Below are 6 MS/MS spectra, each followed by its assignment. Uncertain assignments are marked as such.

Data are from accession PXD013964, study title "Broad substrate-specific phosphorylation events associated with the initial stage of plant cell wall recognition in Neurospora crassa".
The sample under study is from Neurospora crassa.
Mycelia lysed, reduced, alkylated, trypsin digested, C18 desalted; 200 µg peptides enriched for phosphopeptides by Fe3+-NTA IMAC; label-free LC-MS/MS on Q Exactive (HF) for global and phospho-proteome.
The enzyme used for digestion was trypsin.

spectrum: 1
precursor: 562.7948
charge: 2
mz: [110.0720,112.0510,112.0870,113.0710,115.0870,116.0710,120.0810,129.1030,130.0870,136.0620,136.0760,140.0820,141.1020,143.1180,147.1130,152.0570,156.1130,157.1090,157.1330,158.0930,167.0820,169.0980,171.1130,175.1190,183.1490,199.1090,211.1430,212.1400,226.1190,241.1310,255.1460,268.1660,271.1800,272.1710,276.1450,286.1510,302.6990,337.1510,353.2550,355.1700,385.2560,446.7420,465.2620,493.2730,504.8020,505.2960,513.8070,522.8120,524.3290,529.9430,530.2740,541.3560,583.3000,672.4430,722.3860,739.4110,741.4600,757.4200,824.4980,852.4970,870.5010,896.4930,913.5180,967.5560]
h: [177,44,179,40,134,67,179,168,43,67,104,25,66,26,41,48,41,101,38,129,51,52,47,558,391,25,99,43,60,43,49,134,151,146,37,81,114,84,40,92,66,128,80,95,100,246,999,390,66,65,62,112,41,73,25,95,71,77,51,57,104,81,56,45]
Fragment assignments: R-NH3 immonium at 112.09, y1-H2O at 157.11, y1-NH3 at 158.09, y1 at 175.12, y2-NH3 at 271.18, b2 at 286.15, b3-H3PO4 at 355.17, prec-H3PO4++ at 513.81, y5-H2O at 541.36, y6 at 672.44, b7-H3PO4 at 739.41, y7-H3PO4 at 741.46, b8-H3PO4 at 852.50, y8-H3PO4 at 870.50
Assignment: RES[Phospho]LSLALR 0.98
Intensity explained: 39%; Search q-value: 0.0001; Precursor neutral mass: 1123.575 Da

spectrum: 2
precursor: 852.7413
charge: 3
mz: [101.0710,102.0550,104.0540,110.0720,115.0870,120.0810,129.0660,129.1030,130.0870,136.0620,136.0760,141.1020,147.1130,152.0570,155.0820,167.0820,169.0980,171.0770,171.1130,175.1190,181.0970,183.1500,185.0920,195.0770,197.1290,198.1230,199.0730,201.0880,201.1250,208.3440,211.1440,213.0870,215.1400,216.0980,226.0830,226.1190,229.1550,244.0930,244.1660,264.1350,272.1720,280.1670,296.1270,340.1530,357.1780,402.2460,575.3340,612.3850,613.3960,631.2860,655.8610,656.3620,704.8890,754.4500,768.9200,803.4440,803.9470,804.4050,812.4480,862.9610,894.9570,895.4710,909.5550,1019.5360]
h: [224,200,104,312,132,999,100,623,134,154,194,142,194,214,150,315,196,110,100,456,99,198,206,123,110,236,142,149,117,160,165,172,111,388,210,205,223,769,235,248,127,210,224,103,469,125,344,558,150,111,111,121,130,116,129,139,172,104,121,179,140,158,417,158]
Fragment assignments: E immonium at 102.06, M immonium at 104.05, F immonium at 120.08, y1 at 175.12, a2 at 216.10, b2-H2O at 226.08, b2 at 244.09, b3-NH3 at 340.15, b3 at 357.18, y5 at 575.33, b13-H2O++ at 704.89, y17-H3PO4++ at 894.96
Assignment: NELAELTSPTLTRPGSM[Oxidation]S[Phospho]PVGFR 0.40; or NELAELTS[Phospho]PTLTRPGSM[Oxidation]SPVGFR 0.10; or NELAELTSPTLTRPGS[Phospho]M[Oxidation]SPVGFR 0.05
The doubt is over which residue is modified.
Precursor neutral mass: 2555.202 Da

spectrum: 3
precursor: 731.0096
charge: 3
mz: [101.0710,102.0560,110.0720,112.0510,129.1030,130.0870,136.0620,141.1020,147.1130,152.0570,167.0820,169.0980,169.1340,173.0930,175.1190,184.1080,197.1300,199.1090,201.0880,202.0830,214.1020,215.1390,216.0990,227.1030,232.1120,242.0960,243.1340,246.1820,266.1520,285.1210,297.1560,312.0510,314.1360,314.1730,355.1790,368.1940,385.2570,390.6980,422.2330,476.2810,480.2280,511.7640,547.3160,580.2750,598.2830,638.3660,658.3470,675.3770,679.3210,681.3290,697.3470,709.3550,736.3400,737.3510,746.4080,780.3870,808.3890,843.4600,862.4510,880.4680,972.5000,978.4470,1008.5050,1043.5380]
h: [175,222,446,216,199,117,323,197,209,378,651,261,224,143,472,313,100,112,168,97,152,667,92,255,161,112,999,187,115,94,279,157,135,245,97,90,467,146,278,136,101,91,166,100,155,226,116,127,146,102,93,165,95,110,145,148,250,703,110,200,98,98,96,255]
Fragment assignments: Q immonium at 101.07, E immonium at 102.06, y1-H2O at 129.10, y1-NH3 at 130.09, y1 at 147.11, a2 at 215.14, b2 at 243.13, y2 at 246.18, int(PAQ) at 297.16, int(PES) at 314.14, b3 at 314.17, int(PAQA) at 368.19, y8++ at 422.23, y4 at 476.28, y5 at 547.32, int(PAQATE) at 598.28, y6-NH3 at 658.35, y6 at 675.38, y7 at 746.41, y8 at 843.46, y9 at 972.50, y10 at 1043.54
Assignment: LEAPESSAS[Phospho]PVAEPAQATEVK 0.80; or LEAPESS[Phospho]ASPVAEPAQATEVK 0.10; or LEAPES[Phospho]SASPVAEPAQATEVK 0.05
The doubt is over which residue is modified.
Precursor neutral mass: 2190.007 Da

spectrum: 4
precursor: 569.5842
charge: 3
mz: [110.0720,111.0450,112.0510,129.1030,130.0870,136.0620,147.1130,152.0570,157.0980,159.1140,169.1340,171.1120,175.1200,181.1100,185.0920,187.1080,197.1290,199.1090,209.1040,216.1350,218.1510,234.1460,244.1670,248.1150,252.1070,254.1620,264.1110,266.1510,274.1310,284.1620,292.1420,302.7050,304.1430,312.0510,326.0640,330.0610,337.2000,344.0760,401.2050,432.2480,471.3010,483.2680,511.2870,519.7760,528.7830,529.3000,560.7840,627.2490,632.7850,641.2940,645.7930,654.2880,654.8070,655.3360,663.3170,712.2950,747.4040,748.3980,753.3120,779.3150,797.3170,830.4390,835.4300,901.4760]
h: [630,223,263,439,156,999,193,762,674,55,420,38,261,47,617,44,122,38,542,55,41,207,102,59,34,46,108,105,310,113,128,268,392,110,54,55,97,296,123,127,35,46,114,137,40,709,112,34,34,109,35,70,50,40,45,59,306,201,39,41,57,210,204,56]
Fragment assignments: H immonium at 110.07, y1-H2O at 129.10, y1-NH3 at 130.09, y1 at 147.11, a2 at 157.10, b2 at 185.09, y2-H2O at 216.14, y2 at 234.15, b3-H2O at 266.15, b3 at 284.16, y4 at 432.25, y5-H2O at 511.29, y5 at 529.30, b8-H2O at 641.29, y14-H3PO4++ at 663.32, y14++ at 712.30, y15-NH3++ at 753.31
Assignment: SPVSSSGGHNTS[Phospho]PPTSK 0.35; or SPVS[Phospho]SSGGHNTSPPTSK 0.15; or SPVSSSGGHNT[Phospho]SPPTSK 0.15; or SPVSS[Phospho]SGGHNTSPPTSK 0.15
The doubt is over which residue is modified.
Precursor neutral mass: 1705.731 Da

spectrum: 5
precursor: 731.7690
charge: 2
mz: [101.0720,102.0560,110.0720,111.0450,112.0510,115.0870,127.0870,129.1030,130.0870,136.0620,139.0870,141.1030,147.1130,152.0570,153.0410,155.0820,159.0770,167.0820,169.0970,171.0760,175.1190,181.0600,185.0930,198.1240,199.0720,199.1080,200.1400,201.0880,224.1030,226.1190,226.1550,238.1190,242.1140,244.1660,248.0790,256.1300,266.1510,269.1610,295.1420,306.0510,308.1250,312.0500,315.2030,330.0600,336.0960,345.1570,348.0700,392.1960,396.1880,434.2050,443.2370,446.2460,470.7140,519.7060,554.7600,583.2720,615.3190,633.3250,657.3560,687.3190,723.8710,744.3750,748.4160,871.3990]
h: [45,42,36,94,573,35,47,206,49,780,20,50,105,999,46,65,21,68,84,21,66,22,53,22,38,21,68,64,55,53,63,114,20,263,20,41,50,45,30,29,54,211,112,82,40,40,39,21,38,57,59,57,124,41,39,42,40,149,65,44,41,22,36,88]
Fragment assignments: y1-H2O at 129.10, y1-NH3 at 130.09, y1 at 147.11, b2 at 159.08, y2-H2O at 226.16, b3-H2O at 238.12, y2 at 244.17, b3 at 256.13, y3 at 315.20, b5-H3PO4 at 396.19, y4 at 446.25, y10-H3PO4++ at 519.71, y7-H3PO4 at 687.32, y9-H3PO4 at 871.40
Assignment: TGPAS[Phospho]PSGS[Phospho]DMAPK 0.85; or TGPAS[Phospho]PS[Phospho]GSDMAPK 0.15
The doubt is over which residue is modified.
Intensity explained: 20%; Precursor neutral mass: 1461.523 Da

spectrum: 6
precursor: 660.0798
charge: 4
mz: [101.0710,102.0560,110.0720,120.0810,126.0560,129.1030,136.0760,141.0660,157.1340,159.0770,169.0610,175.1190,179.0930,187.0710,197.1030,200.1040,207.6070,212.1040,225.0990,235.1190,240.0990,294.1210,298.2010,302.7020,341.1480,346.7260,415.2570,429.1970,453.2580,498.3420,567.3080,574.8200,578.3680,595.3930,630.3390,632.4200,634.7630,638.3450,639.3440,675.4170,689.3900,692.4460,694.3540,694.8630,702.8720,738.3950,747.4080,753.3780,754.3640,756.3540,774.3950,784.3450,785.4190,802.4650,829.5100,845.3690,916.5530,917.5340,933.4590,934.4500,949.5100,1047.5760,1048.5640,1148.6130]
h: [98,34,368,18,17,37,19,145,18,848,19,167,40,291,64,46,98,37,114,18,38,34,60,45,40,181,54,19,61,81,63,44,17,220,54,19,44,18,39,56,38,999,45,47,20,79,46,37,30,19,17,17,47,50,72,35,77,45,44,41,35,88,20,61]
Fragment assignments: Q immonium at 101.07, H immonium at 110.07, a2 at 159.08, b2-H2O at 169.06, y1 at 175.12, b2 at 187.07, int(SH-CO) at 197.10, int(AQ) at 200.10, int(SH) at 225.10, int(HP) at 235.12, y5++ at 298.20, y6++ at 346.73, y7++ at 415.26, y4 at 498.34, y10++ at 574.82, y5-NH3 at 578.37, y5 at 595.39, y11-NH3++ at 630.34, int(PTLAQQ) at 639.34, y6-NH3 at 675.42, y6 at 692.45, y12-NH3++ at 694.35, y12++ at 702.87, y13++ at 738.40, y7 at 829.51, y8 at 916.55, y9 at 1047.58, y10 at 1148.61
Assignment: DANGGRIS[Phospho]PTLAQQTMSHPPPLLR 0.90; or DANGGRISPT[Phospho]LAQQTMSHPPPLLR 0.05
The doubt is over which residue is modified.
Intensity explained: 75%; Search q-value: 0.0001; Precursor neutral mass: 2636.290 Da